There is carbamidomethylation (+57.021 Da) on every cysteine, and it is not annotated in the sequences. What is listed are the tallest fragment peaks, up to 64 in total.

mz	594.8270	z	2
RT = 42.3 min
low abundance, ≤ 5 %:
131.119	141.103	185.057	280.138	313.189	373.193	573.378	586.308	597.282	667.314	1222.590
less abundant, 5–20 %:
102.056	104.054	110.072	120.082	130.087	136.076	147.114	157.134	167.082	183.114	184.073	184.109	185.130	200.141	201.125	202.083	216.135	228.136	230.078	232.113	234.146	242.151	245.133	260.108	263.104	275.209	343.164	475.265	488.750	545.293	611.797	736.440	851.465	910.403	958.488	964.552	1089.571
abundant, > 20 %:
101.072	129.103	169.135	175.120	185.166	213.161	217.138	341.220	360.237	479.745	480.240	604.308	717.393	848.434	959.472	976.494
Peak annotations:
a2	185.166
y7	848.434
y8	976.494
y8-17^2+	480.240
y3	360.237
y6	717.393
immonium Q	101.072
internal ML-28	217.138
b3	341.220
y5	604.308
b2	213.161
y8-18^2+	479.745
y1	175.120
y8-17	959.472
y4	475.265
internal ML	245.133
internal IQ	242.151
y8-18	958.488
y8^2+	488.750
internal QM-28	232.113
internal QM	260.108
immonium M	104.054
immonium E	102.056
y9^2+	545.293
y9	1089.571
internal IQM	373.193
parent-17^2+	586.308
Candidates:
* VIQMLEDGKR (prob. 99%)
Modifications: none
Explained intensity: 66%
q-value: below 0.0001
Organism: Candida albicans
Measured neutral mass: 1187.639 Da

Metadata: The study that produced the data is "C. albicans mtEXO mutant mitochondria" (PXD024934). The analysed material came from Candida albicans. Sample details: material: isolated mitochondria; extract: FASP trypsin digest. Proteolysis: trypsin. The measurements used LTQ Orbitrap Elite as the mass spectrometer and HCD for fragmentation.